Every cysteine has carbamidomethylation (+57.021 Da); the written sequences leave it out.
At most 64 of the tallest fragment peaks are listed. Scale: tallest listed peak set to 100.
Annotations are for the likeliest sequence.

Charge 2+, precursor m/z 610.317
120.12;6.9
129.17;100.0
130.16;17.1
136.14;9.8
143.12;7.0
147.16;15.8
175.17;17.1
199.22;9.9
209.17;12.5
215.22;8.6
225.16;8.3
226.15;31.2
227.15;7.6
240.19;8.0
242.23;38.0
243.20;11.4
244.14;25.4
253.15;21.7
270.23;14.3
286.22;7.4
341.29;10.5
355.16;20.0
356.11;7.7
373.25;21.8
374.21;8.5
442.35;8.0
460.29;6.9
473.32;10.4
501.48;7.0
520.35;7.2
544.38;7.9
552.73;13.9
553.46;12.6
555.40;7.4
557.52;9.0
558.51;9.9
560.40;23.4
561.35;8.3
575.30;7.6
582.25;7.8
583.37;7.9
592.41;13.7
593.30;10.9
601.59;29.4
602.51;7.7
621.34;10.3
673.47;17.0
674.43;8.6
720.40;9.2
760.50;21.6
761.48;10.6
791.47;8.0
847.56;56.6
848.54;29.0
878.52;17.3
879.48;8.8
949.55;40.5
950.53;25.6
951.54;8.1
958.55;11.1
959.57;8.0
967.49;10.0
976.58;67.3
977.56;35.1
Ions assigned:
mz,ion
175.17,y1
473.32,y4
560.40,y5
673.47,y6
760.50,y7
847.56,y8
976.58,y9
244.14,b2
373.25,b3
460.29,b4
958.55,y9-H2O
226.15,b2-H2O
355.16,b3-H2O
442.35,b4-H2O
601.59,precursor-H2O++
561.35,y5 13C
674.43,y6 13C
761.48,y7 13C
848.54,y8 13C
977.56,y9 13C
Candidates, best first:
#1 DKESSLSALNR (0.99)
Molecular formula: C49H86N16O20
Bonds covered: 7 of 10

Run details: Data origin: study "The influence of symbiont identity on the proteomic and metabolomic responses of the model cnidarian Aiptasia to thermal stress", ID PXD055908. The sample was prepared from Exaiptasia diaphana. Conditions of this sample: material: host tissue fraction (symbionts removed). Proteins were cut into peptides with trypsin. The spectra come from Orbitrap Fusion Lumos, and fragmentation was by HCD. Fragment masses are of low resolution, good to about 0.5 m/z.